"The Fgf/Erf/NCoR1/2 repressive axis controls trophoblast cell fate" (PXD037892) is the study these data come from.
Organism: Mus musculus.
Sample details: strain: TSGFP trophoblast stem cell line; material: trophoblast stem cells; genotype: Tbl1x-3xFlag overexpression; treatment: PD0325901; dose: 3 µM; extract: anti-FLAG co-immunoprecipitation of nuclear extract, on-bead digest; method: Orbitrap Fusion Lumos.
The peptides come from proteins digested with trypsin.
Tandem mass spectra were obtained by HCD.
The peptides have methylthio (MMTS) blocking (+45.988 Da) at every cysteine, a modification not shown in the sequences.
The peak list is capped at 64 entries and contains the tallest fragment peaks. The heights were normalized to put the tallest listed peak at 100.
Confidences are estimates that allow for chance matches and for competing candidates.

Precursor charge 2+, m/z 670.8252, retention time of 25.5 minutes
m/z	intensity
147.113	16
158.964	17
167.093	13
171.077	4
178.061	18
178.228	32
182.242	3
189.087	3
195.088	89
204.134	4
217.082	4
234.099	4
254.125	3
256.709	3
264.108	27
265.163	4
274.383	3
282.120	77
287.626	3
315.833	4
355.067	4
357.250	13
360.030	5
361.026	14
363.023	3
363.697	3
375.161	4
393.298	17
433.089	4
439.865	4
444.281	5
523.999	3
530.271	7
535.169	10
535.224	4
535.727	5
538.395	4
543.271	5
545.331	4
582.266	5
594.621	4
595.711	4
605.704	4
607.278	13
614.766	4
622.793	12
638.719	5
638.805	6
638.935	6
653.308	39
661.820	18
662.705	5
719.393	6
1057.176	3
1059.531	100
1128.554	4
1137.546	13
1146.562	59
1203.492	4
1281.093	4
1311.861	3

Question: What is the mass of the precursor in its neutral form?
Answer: 1339.636 Da, i.e. (m/z − 1.00728) × 2.

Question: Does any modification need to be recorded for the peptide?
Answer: No.

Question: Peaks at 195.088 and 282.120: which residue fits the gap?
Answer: gap=87.032; residue=serine (S); residue mass=87.032

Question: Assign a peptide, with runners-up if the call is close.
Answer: GHSPQDSSTSPIK (prob. 0.99)

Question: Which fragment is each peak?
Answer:
* 147.113 = y1
* 357.250 = y3
* 444.281 = y4
* 545.331 = y5
* 719.393 = y7
* 1059.531 = y10
* 530.271 = y10²⁺
* 1146.562 = y11
* 195.088 = b2
* 282.120 = b3
* 1128.554 = y11-H2O
* 264.108 = b3-H2O
* 167.093 = a2
* 254.125 = a3
* 661.820 = prec-H2O²⁺
* 171.077 = int ST-H2O
* 189.087 = int ST